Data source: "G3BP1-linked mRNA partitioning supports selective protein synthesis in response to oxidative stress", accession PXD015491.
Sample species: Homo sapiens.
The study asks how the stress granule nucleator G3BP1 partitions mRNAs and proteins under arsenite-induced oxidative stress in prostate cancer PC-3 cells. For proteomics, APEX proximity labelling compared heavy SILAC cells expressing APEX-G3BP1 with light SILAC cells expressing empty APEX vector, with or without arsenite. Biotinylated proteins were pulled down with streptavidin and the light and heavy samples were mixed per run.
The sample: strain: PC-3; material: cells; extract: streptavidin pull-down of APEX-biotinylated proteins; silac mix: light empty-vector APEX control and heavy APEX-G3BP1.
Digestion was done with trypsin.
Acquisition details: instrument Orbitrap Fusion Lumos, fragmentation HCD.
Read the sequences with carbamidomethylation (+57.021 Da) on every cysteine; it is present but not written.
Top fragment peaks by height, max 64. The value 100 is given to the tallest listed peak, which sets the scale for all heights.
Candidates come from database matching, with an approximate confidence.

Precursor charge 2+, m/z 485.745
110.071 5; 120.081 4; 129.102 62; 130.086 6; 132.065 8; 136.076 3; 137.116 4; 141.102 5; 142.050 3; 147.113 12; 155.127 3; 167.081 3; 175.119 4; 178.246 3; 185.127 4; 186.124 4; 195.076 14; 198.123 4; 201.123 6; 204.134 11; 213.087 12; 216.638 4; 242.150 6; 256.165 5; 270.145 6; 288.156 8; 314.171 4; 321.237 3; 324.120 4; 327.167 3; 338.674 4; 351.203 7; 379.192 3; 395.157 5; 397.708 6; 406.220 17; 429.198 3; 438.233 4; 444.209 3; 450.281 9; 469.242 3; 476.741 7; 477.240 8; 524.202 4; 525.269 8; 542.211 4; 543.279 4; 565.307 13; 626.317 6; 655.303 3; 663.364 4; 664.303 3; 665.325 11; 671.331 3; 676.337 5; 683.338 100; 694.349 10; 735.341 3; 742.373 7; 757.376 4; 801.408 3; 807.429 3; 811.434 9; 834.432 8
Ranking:
- EVAQTADAR[Label:13C(6)15N(4)]	favoured
Measured neutral mass: 969.475 Da
Fragment assignments: {"y1": 185.127, "a2": 201.123, "y2": 256.165, "y6-H2O^2": 327.167, "precursor-H2O^2": 476.741, "precursor-H2O^2 13C": 477.240, "y5-H2O": 525.269, "y5": 543.279, "y6": 671.331, "y7": 742.373}